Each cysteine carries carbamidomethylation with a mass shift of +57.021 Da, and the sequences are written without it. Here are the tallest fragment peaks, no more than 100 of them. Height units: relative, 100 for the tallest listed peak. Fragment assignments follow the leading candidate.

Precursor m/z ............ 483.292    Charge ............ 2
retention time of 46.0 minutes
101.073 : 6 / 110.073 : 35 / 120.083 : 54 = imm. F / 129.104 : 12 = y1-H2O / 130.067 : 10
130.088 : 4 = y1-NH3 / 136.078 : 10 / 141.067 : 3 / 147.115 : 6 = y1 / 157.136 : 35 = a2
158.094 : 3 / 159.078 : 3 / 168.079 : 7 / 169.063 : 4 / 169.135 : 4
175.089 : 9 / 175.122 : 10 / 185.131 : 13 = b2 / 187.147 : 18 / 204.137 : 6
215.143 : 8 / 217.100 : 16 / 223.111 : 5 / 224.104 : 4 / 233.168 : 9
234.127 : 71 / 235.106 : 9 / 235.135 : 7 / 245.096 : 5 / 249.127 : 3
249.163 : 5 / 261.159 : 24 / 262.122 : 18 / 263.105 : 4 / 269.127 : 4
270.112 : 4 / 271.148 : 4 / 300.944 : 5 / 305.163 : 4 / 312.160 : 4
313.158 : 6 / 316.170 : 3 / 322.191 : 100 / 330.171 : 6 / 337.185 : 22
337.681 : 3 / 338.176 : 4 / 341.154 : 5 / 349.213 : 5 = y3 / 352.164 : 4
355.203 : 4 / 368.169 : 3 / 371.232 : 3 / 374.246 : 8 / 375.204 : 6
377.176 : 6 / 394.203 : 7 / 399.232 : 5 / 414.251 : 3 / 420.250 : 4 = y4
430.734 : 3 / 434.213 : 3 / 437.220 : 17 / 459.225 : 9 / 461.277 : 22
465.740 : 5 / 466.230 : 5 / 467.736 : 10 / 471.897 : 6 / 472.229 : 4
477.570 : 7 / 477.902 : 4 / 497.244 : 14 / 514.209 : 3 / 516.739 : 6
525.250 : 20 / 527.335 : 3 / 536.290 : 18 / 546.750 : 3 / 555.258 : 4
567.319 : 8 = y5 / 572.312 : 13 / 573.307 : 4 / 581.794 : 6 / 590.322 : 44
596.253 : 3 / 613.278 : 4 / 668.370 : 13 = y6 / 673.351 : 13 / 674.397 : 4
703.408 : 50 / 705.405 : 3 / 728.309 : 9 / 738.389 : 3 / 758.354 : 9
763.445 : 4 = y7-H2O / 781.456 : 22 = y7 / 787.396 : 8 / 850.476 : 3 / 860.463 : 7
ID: AILTFATTK [fairly confident]
Mods: none
Elemental formula: C45H76N10O13
Bonds covered: 6 of 8
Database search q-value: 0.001
Organism: Carnobacterium maltaromaticum
Precursor neutral mass: 964.569 Da

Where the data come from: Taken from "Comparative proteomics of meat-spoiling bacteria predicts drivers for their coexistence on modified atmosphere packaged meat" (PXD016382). Experimental condition: material: bacterial cells; medium: meat simulation medium; time: exponential growth phase. The digest was prepared with trypsin. The instrument in this experiment was Q Exactive HF-X; ions were fragmented by HCD.